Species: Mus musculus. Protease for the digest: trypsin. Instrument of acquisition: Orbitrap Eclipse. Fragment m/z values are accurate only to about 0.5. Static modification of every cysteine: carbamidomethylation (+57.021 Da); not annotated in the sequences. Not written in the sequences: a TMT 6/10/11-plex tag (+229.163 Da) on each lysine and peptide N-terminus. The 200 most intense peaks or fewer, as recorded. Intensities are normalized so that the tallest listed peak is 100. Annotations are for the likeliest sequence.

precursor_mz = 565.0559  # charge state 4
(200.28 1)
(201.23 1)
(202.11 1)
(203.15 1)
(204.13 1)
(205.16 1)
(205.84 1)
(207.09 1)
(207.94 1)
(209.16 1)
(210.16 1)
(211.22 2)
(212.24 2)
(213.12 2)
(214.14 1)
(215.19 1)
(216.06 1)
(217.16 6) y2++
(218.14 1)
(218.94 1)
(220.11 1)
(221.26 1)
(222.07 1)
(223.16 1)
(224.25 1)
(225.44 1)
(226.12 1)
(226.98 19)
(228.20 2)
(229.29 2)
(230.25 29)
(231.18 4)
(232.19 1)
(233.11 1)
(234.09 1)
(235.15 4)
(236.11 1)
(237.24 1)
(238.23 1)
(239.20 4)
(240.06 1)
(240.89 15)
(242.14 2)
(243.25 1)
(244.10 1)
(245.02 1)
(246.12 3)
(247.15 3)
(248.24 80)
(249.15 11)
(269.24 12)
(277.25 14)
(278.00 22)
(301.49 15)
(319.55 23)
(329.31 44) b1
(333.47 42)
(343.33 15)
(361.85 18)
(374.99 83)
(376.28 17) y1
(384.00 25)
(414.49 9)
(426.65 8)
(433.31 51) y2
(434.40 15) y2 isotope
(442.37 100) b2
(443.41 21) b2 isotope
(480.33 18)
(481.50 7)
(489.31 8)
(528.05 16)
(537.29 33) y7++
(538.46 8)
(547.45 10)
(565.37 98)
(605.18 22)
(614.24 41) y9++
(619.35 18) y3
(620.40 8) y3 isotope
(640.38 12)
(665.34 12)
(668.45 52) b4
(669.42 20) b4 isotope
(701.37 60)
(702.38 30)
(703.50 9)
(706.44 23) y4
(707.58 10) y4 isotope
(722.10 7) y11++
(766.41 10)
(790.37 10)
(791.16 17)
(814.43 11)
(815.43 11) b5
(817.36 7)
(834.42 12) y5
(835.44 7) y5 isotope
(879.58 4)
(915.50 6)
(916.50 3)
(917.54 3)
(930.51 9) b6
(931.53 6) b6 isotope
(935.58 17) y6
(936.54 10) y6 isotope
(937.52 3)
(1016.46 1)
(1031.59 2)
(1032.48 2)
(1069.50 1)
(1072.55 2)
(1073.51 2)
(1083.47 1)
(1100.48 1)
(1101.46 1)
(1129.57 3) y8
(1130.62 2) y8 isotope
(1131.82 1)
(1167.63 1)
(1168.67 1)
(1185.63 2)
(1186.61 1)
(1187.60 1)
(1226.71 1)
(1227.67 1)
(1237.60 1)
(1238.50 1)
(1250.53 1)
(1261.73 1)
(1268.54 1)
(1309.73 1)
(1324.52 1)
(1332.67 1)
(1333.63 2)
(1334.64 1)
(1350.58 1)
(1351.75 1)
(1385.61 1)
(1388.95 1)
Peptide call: VIPEFDTPGHTQSWGK
Estimated confidence: 99%
Not ruled out: none in contention
PTMs: only the fixed ones; Calculated monoisotopic mass: 2256.1945 Da; Explained intensity: 38%; Organism: Mus musculus; Measured neutral mass: 2256.194 Da